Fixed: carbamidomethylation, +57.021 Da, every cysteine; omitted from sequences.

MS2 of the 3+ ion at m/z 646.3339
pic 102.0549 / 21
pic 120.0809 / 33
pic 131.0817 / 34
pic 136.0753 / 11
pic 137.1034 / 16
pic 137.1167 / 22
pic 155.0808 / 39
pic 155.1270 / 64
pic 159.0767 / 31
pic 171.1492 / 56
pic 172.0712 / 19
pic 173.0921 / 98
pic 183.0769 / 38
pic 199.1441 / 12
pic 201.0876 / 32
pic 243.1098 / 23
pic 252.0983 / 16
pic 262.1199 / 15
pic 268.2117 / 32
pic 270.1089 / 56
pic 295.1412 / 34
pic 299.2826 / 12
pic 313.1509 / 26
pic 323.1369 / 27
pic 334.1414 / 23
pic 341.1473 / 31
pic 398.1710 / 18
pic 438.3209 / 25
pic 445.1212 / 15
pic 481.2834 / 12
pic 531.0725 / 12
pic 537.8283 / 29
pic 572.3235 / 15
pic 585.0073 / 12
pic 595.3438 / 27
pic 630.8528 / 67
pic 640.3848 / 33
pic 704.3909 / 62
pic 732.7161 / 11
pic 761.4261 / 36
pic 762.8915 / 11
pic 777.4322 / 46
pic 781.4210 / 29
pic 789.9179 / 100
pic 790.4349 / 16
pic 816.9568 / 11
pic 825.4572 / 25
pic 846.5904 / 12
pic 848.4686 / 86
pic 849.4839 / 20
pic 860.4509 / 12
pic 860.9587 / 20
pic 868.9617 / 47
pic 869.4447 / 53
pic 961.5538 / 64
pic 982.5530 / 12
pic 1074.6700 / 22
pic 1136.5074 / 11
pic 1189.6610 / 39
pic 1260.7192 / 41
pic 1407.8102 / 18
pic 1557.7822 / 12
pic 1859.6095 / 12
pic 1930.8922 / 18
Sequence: EASAGNFADLLAHSDGLIK(+8.01)
Reliability: 99%
Mods: a heavy SILAC label on K19; Share of listed intensity explained: 71%; Source protein: Glutaredoxin 2 (grxB, P0AC61); Organism: Escherichia coli; Order not shown by the fragments: E1-A2, S3-A4, S14-D15, G16-L17
What each peak is:
pic 102.0549 / 21 a1
pic 120.0809 / 33 immonium F
pic 131.0817 / 34 internal AS-CO
pic 136.0753 / 11 ?
pic 137.1034 / 16 ?
pic 137.1167 / 22 y1-H2O
pic 155.0808 / 39 ?
pic 155.1270 / 64 y1
pic 159.0767 / 31 internal AS
pic 171.1492 / 56 ?
pic 172.0712 / 19 internal GN
pic 173.0921 / 98 a2
pic 183.0769 / 38 b2-H2O
pic 199.1441 / 12 ?
pic 201.0876 / 32 b2
pic 243.1098 / 23 internal AGN
pic 252.0983 / 16 ?
pic 262.1199 / 15 internal NF
pic 268.2117 / 32 y2
pic 270.1089 / 56 b3-H2O
pic 295.1412 / 34 ?
pic 299.2826 / 12 ?
pic 313.1509 / 26 ?
pic 323.1369 / 27 ?
pic 334.1414 / 23 internal FAD
pic 341.1473 / 31 b4-H2O
pic 398.1710 / 18 b5-H2O
pic 438.3209 / 25 y4
pic 445.1212 / 15 ?
pic 481.2834 / 12 y9++
pic 531.0725 / 12 ?
pic 537.8283 / 29 y10++
pic 572.3235 / 15 ?
pic 585.0073 / 12 ?
pic 595.3438 / 27 y11++
pic 630.8528 / 67 y12++
pic 640.3848 / 33 y6
pic 704.3909 / 62 y13++
pic 732.7161 / 11 ?
pic 761.4261 / 36 y14++
pic 762.8915 / 11 ?
pic 777.4322 / 46 y7
pic 781.4210 / 29 y15-NH3++
pic 789.9179 / 100 y15++
pic 790.4349 / 16 ?
pic 816.9568 / 11 ?
pic 825.4572 / 25 ?
pic 846.5904 / 12 ?
pic 848.4686 / 86 y8
pic 849.4839 / 20 ?
pic 860.4509 / 12 y17-NH3++
pic 860.9587 / 20 y17-NH3++ iso1
pic 868.9617 / 47 y17++
pic 869.4447 / 53 ?
pic 961.5538 / 64 y9
pic 982.5530 / 12 ?
pic 1074.6700 / 22 ?
pic 1136.5074 / 11 ?
pic 1189.6610 / 39 y11
pic 1260.7192 / 41 y12
pic 1407.8102 / 18 ?
pic 1557.7822 / 12 ?
pic 1859.6095 / 12 ?
pic 1930.8922 / 18 ?

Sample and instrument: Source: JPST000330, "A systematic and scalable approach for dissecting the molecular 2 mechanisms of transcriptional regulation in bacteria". In terms of species, the sample is from Escherichia coli. SILAC-labelled E. coli lysates were enriched for proteins binding immobilised promoter DNA versus scrambled DNA, digested and analysed by LC-MS/MS on an LTQ Orbitrap Elite. The proteins had been digested by trypsin. The mass spectrometer used was LTQ Orbitrap Elite, with HCD as the fragmentation method.